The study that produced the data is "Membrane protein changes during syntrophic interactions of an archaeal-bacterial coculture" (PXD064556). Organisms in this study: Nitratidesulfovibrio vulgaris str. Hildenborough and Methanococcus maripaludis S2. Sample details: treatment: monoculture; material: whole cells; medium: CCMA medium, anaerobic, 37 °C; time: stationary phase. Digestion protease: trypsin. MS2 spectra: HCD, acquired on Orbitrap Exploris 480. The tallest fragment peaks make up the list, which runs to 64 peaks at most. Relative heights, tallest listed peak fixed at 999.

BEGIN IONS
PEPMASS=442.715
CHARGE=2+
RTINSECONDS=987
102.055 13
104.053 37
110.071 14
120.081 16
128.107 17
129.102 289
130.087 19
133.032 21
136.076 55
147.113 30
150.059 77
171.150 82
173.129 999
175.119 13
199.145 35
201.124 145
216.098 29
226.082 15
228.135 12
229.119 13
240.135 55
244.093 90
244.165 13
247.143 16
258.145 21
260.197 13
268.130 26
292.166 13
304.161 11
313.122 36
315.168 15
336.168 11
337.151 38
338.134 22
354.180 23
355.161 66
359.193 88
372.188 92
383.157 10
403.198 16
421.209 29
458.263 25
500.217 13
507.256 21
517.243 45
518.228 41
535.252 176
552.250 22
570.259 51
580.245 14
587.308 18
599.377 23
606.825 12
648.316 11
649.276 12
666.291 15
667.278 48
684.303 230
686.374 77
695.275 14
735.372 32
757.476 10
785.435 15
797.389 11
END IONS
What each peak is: imm E = 102.055 | imm M = 104.053 | imm Y = 136.076 | y1 = 150.059 | a2 = 173.129 | b2 = 201.124 | int NE-CO = 216.098 | int NE-H2O = 226.082 | int LN = 228.135 | int EK-H2O = 240.135 | int NE = 244.093 | int EK = 258.145 | int KY = 292.166 | y2 = 313.122 | b3 = 315.168 | int NEK-H2O = 354.180 | int NEK = 372.188 | int EKY-H2O = 403.198 | int EKY = 421.209 | int NEKY = 535.252 | y4-H2O = 552.250 | y4 = 570.259 | y5-H2O = 666.291 | y5-NH3 = 667.278 | y5 = 684.303 | b6 = 735.372 | y6 = 797.389
Top hit: SLNEKYM
Match probability: 95%
Mods: none | Molecular formula: C38H61N9O13S | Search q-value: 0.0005 | Source protein: F420-non-reducing hydrogenase subunit alpha (vhuA, Q6LWL5) | Residues: 204-210 | Taxon: Methanococcus maripaludis | Cleavage: one end was not made by the enzyme | Order taken from the database: E4-K5